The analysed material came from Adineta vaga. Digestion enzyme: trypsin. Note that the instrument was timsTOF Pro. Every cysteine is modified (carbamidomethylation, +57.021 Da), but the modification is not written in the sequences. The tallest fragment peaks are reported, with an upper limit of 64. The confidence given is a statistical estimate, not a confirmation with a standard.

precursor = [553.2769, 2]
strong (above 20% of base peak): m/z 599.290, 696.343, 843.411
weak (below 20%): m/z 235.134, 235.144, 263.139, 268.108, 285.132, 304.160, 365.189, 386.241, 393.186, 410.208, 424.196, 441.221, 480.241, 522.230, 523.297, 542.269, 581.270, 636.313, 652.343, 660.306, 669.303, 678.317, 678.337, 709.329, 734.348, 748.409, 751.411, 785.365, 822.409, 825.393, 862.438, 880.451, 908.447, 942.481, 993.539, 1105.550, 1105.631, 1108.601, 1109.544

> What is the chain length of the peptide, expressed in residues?
Residue count: 9.

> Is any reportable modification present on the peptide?
No modifications to list.

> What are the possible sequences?
YVFPGTHER
Probability correct: 99%
Also possible: none

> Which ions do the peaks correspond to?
{"235.144": "a2", "263.139": "b2", "304.160": "y2", "393.186": "PGTH internal", "410.208": "b3", "424.196": "y3-NH3", "441.221": "y3", "522.230": "PGTHE internal", "542.269": "y4", "599.290": "y5", "678.337": "y6-H2O", "696.343": "y6", "825.393": "y7-H2O", "843.411": "y7", "942.481": "y8", "1105.550": "precursor"}

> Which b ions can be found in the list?
b2 and b3.

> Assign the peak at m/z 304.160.
m/z 304.160, ion y2, the last 2 residues (ER), charge 1+.